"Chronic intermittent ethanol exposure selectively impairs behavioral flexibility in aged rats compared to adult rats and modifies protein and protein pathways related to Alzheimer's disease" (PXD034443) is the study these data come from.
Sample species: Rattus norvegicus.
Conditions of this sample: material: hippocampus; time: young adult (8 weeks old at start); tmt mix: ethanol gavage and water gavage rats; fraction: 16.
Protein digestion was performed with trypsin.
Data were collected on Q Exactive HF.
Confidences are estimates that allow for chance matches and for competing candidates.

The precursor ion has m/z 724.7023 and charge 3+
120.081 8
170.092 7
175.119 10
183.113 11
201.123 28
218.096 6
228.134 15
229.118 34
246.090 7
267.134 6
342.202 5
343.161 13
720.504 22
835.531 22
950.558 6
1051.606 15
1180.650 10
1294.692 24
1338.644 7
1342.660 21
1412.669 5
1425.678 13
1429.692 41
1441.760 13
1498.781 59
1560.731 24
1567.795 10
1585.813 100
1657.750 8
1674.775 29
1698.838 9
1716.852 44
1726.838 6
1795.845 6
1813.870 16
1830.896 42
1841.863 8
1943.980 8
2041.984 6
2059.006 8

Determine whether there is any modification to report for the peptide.
Yes, namely a TMTpro tag on K15.

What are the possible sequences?
IDINMSGFNETDDLK[+304.2071]R
Reliability: 99%

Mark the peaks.
y11 = 1585.81, y10 = 1498.78, y12 = 1716.85, y13 = 1830.90, b2 = 229.12, a2 = 201.12, y8 = 1294.69, y4 = 835.53, y3 = 720.50, y13-NH3 = 1813.87, y6 = 1051.61, int(IN) = 228.13, int(DIN) = 343.16, y9 = 1441.76, y11-H2O = 1567.80, y7 = 1180.65, y1 = 175.12, y12-H2O = 1698.84, y15 = 2059.01, immonium F = 120.08, y14 = 1943.98, int(NM) = 246.09, y15-NH3 = 2041.98, int(NM-CO) = 218.10, y5 = 950.56, b3 = 342.20

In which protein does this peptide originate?
Plastin-3 (Pls3, Q63598), residues 321 to 336.

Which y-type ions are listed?
y1, y3, y4, y5, y6, y7, y8, y9, y10, y11, y12, y13, y14 and y15.

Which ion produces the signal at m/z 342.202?
m/z 342.202 is due to b3, that is, the first 3 residues (IDI), charge 1+.